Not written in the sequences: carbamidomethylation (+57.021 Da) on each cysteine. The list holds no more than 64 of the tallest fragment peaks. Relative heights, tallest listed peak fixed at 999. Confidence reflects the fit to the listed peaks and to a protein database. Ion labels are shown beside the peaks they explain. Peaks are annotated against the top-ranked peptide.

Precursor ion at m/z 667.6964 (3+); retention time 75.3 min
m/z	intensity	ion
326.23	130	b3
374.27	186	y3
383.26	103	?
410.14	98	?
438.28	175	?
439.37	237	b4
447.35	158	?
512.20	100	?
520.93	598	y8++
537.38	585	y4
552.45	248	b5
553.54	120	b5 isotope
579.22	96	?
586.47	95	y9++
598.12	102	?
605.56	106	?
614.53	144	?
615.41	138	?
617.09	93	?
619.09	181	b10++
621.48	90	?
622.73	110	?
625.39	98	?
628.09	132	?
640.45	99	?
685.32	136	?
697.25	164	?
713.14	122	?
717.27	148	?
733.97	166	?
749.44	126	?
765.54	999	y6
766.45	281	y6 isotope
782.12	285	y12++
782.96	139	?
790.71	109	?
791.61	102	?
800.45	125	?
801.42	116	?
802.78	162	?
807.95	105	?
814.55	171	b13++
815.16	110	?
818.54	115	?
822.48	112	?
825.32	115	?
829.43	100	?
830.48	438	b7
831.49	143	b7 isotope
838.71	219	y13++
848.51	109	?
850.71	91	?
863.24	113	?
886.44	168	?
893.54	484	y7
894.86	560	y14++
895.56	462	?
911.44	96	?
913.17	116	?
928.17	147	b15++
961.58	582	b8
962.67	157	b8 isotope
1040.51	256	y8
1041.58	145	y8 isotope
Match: IVILLDYMFQDLYNLK
Estimated probability: 99%
Could also be: none close
Chemical formula: C96H149N19O25S
Precursor mass error: -0.9 ppm
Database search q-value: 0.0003
Residues the ladder does not order: I1-V2, D6-Y7, D11-L12, N14-L15

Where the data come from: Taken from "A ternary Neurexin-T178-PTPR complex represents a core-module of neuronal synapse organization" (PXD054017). Organisms in this study: Mus musculus and Rattus norvegicus. Sample details: material: brain membrane fraction; treatment: affinity purification with anti-XKR6; method: Orbitrap Elite, CID top10. The proteins had been digested by trypsin. Fragment tolerance: 0.5 m/z.